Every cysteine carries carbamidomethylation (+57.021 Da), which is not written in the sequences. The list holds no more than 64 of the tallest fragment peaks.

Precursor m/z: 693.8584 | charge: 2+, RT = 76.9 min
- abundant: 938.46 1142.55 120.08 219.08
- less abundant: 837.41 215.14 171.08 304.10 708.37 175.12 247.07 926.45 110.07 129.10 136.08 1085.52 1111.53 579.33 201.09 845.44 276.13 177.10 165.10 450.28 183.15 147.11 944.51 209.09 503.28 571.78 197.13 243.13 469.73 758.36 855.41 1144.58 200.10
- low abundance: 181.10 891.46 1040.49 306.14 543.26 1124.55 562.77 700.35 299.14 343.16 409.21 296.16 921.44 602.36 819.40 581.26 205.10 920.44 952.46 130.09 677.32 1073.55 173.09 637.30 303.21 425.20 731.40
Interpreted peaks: 147.11 is y1, 503.28 is y4, 602.36 is y5, 731.40 is y6, 845.44 is y7, 944.51 is y8, 1073.55 is y9, 1144.58 is y10, 243.13 is b2, 129.10 is y1-H2O, 130.09 is y1-NH3, 296.16 is b3-H2O, 425.20 is b4-H2O, 215.14 is a2
Top hit: EIAEVNEVNLEK
P(correct): 90%
Modified residues: none; Chemical formula: C59H99N15O23; Monoisotopic mass: 1385.7038 Da; Cleavages seen: 8 of 11; Order not fixed by the main ion series: E1-I2, N9-E11
Further peaks fit a co-eluting peptide: DMGFTEEEFKR/2 at m/z 694.81, with 175.12 is y1, 247.07 is b2, 303.21 is y2, 304.10 is b3, 450.28 is y3, 579.33 is y4, 708.37 is y5, 837.41 is y6, 938.46 is y7, 1085.52 is y8, 1142.55 is y9

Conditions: The biological source of the sample is Mus musculus. Cleaved with trypsin. Data were collected with HCD fragmentation on Orbitrap Exploris 480.